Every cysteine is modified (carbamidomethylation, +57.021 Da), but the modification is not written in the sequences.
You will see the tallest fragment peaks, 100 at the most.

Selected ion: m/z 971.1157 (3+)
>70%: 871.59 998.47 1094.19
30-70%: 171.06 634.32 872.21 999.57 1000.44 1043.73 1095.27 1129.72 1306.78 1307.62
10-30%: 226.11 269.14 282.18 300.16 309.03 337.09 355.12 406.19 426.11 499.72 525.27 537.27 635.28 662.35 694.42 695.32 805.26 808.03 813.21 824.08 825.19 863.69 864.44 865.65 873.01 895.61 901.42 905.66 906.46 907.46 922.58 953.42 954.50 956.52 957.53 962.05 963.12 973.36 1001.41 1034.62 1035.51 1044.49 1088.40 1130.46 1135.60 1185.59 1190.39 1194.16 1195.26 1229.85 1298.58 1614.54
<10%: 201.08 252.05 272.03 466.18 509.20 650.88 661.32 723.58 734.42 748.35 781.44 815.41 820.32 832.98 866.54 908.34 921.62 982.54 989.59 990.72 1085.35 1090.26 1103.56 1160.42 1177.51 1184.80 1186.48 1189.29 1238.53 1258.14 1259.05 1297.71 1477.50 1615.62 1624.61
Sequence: VAEPGAEATSSTGEESGSEHPPAVPMHNK(+8.01)
Est. probability: 99%
Error: +2.5 ppm | Intensity explained: 44% | Protein match: Ribosomal RNA processing protein 1 homolog B (RRP1B, Q14684) | Species: Homo sapiens
Labelled peaks:
b2: 171.06
y2: 269.14
b3-H2O: 282.18
b3: 300.16
y3: 406.19
b6: 525.27
y4: 537.27
y5: 634.32
y5 M+1: 635.28
y14 2+: 748.35
y15 2+: 813.21
y26 3+: 871.59
y8: 901.42
y18 2+: 956.52
y9: 998.47
y9 M+1: 999.57
y20 2+: 1043.73
b23 2+: 1090.26
y21 2+: 1094.19
y22 2+: 1129.72
b24-H2O 2+ or a13: 1130.46
y10: 1135.60
y23 2+: 1194.16
y24 2+: 1229.85
y25 2+: 1258.14
y26 2+: 1306.78
y15: 1624.61

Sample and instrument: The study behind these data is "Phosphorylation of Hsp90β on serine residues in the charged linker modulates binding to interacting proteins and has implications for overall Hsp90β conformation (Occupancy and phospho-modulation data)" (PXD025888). Material from Homo sapiens was analysed. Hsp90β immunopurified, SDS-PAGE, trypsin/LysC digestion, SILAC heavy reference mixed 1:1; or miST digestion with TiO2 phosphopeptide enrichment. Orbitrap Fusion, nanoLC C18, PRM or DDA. The spectra were recorded on Orbitrap Fusion. The fragment scans are low resolution (about ±0.5 m/z).